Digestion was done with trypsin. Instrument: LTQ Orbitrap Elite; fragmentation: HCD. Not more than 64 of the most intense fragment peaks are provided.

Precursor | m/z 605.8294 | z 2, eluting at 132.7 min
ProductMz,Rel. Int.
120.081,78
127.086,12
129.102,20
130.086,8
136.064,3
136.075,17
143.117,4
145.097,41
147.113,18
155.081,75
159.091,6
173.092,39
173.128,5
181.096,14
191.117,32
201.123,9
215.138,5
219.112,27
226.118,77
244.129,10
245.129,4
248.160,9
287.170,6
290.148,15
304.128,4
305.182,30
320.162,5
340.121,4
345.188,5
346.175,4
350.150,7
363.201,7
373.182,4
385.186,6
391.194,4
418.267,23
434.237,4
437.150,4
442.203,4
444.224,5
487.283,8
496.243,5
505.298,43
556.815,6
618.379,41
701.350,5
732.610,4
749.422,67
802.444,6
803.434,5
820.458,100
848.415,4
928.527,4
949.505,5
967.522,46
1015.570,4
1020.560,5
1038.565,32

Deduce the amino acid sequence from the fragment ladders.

At charge 2+, a precursor m/z of 605.8294 gives a neutral mass of 1209.644 Da.

The y series is read from the C-terminus and starts from water plus a proton (19.018):
y1 147.113: +128.095 = K
y2 248.160: +101.047 = T
y3 305.182: +57.022 = G
y4 418.267: +113.085 = L/I
y5 505.298: +87.031 = S
y6 618.379: +113.081 = L/I
y7 749.422: +131.043 = M
y8 820.458: +71.036 = A
y9 967.522: +147.064 = F
y10 1038.565: +71.043 = A
Spacing between the final y ion and MH+: 172.09 = possibly A + T (order not shown)

b ions: N-terminus first, starting mass one proton (1.007):
b2 173.092: +172.085 = possibly A + T (order not shown)
b3 244.129: +71.037 = A
b4 391.194: +147.065 = F

From these steps alone: {172.085}AFAMLSLGTK. I and L are not distinguished.

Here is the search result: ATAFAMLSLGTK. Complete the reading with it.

AT accounts for the 172.085 gap (calc. 172.085).
The peptide's calculated mass is 1209.643 Da.

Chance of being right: 99%
Peak labels: {"immonium F": 120.081, "y1-H2O": 129.102, "y1-NH3": 130.086, "a2": 145.097, "y1": 147.113, "b2-H2O": 155.081, "b2": 173.092, "internal-LS-CO": 173.128, "internal-AF-CO": 191.117, "internal-LS": 201.123, "internal-AF": 219.112, "b3-H2O": 226.118, "b3": 244.129, "y2": 248.160, "y3-H2O": 287.170, "internal-AFA": 290.148, "y3": 305.182, "internal-TAF": 320.162, "internal-FAM": 350.150, "a4": 363.201, "b4-H2O": 373.182, "b4": 391.194, "y4": 418.267, "b5-H2O": 444.224, "y5-H2O": 487.283, "y5": 505.298, "y6": 618.379, "y7": 749.422, "y8-H2O": 802.444, "y8-NH3": 803.434, "y8": 820.458, "y9": 967.522, "y10-H2O": 1020.560, "y10": 1038.565}